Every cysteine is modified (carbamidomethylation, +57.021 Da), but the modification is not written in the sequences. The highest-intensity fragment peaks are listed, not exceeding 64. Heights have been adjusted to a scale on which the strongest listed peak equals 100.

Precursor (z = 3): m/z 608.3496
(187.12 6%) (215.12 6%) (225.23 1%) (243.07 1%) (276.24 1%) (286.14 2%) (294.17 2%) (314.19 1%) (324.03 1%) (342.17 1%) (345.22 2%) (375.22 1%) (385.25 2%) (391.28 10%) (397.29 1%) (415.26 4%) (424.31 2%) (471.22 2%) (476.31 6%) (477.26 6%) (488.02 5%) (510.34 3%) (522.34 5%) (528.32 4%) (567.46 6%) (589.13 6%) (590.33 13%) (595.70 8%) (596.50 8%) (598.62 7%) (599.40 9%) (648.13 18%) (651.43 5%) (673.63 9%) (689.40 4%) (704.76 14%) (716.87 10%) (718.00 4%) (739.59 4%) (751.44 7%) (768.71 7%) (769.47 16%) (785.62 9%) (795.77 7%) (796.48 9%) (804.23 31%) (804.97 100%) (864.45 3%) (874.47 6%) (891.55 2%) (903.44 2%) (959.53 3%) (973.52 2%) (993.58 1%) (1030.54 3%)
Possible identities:
- TLAEIAK[Label:2H(4)]VELDNMPLR[Label:13C(6)] (99%)
Formula: C73[13C]6H133[2H]4N21O25S
Matched intensity: 55%
Backbone bonds with an ion: 10 of 15
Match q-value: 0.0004
Measured neutral mass: 1822.027 Da
Residues whose order the peaks leave open: T1-L2, K7-V8, D11-N12, P14-R16
Ion assignments:
187.12,a2+
215.12,b2+
286.14,b3+
391.28,y3+
415.26,b4+
510.34,b5-H2O+
522.34,y4+
528.32,b5+
599.40,b6+
648.13,y11++
651.43,b12++
704.76,y12++
716.87,b13++
751.44,y6+
769.47,y13++
804.97,y14++
864.45,y7+
959.53,b9+
993.58,y8+

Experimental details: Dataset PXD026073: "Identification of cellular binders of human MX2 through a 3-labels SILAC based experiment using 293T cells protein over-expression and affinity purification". This sample is of Homo sapiens origin. The sample: strain: 293T; material: cell lysate; extract: streptavidin affinity purification. The digesting enzyme was trypsin. Analysis was carried out on LTQ Orbitrap Velos. Fragment m/z values are accurate only to about 0.5.